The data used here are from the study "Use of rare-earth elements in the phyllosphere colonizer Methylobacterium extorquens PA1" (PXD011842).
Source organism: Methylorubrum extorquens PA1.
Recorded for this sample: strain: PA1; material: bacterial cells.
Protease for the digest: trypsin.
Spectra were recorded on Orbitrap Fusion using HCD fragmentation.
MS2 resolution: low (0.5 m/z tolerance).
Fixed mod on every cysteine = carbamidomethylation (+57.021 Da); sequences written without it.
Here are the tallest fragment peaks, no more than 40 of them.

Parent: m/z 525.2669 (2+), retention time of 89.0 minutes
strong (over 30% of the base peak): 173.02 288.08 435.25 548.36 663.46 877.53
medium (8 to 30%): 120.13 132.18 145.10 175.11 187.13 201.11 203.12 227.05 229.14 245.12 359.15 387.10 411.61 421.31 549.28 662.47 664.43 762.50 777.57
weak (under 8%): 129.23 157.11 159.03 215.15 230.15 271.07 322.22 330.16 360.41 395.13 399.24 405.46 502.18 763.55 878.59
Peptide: [+43.0058]-EDVDLFLR
Assignment confidence: strong, 90%
Molecular formula: C46H72N12O16 | Calculated mass: 1048.5189 Da | Error: +0.3 ppm | Matched intensity: 73% | Bonds covered: 6 of 7 | Residues the ladder does not order: F6-L7
Explained peaks: 175.11: y1; 435.25: y3; 548.36: y4; 663.46: y5; 762.50: y6; 877.53: y7; 173.02: b1; 288.08: b2; 387.10: b3; 502.18: b4; 157.11: y1-H2O; 145.10: a1; 359.15: a3; 120.13: immonium F; 549.28: y4 isotope; 664.43: y5 isotope; 763.55: y6 isotope; 878.59: y7 isotope